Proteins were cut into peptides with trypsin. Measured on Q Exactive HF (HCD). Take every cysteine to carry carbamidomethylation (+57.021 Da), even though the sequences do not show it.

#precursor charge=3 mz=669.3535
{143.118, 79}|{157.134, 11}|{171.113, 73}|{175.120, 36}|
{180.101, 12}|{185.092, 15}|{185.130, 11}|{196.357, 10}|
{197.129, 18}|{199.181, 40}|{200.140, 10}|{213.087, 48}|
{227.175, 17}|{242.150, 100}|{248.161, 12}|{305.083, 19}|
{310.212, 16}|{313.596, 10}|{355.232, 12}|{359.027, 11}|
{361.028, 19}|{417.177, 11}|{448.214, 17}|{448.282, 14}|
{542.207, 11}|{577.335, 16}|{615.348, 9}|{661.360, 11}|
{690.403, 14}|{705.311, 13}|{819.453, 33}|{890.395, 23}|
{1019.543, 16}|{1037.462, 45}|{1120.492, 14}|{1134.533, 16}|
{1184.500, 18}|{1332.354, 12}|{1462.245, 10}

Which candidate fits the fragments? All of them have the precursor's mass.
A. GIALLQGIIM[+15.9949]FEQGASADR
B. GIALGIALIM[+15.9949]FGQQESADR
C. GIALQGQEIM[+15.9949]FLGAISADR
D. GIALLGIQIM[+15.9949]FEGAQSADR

Answer: B
Matched b and y fragment ions: 5 for A, 9 for B, 5 for C and 5 for D.

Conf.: 99%
Peak annotations:
ion	m/z
y1	175.120
y4	448.214
y6	705.311
y8	890.395
y9	1037.462
y10	1184.500
b2	171.113
b3	242.150
b4	355.232
a2	143.118
int. IA-CO	157.134
int. IA	185.130
int. LI-CO	199.181
int. LI	227.175